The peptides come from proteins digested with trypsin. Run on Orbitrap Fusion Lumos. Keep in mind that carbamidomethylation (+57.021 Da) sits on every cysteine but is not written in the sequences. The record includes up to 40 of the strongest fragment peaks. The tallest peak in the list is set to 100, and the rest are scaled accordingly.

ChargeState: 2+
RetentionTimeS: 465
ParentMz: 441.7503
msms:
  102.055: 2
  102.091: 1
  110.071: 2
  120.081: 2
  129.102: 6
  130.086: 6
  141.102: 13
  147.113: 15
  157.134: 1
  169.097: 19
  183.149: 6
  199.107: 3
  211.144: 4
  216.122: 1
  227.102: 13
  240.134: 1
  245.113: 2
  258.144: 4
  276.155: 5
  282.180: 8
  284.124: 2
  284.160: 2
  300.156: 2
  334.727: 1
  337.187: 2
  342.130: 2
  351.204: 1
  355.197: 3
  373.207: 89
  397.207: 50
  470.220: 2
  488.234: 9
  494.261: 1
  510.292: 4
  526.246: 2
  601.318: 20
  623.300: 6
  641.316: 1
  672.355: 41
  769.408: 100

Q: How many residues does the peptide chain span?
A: Number of residues: 8.

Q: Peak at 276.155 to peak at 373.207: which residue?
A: The peaks are 97.052 apart, matching proline (P) with residue mass 97.053.

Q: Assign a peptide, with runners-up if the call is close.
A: IPALDPEK (almost certain)

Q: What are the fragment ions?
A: [(147.113, "y1"), (276.155, "y2"), (373.207, "y3"), (488.234, "y4"), (601.318, "y5"), (672.355, "y6"), (769.408, "y7"), (211.144, "b2"), (282.180, "b3"), (510.292, "b5"), (129.102, "y1-H2O"), (130.086, "y1-NH3"), (258.144, "y2-H2O"), (355.197, "y3-H2O"), (470.220, "y4-H2O"), (183.149, "a2"), (141.102, "internal PA-CO"), (169.097, "internal PA"), (199.107, "internal PE-CO"), (227.102, "internal PE"), (300.156, "internal ALD"), (342.130, "internal DPE"), (397.207, "internal PALD"), (494.261, "internal PALDP"), (623.300, "internal PALDPE"), (102.055, "imm E")]

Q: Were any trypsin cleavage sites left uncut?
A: Zero missed sites.